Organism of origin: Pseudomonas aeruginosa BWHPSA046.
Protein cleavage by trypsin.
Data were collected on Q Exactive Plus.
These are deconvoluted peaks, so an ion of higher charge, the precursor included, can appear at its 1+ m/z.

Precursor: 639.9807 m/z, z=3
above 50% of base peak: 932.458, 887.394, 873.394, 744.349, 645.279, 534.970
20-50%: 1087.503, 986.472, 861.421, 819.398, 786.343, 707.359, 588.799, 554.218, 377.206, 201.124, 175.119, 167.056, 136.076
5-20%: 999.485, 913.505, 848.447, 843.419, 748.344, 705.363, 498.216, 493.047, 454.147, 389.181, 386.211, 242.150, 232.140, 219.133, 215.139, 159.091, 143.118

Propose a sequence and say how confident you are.
EQGHPGAALAIEVFC(+57.02)YR
Certainty: confident, 99%

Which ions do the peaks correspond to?
175.119 = y1, 498.216 = y3, 645.279 = y4, 744.349 = y5, 873.394 = y6, 986.472 = y7, 748.344 = b8, 861.421 = b9, 932.458 = b10, 843.419 = b9-H2O, 136.076 = immonium Y

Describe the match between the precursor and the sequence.
Since the calculated m/z is 639.9807, the error works out to 0.0 ppm.

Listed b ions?
b8, b9 and b10.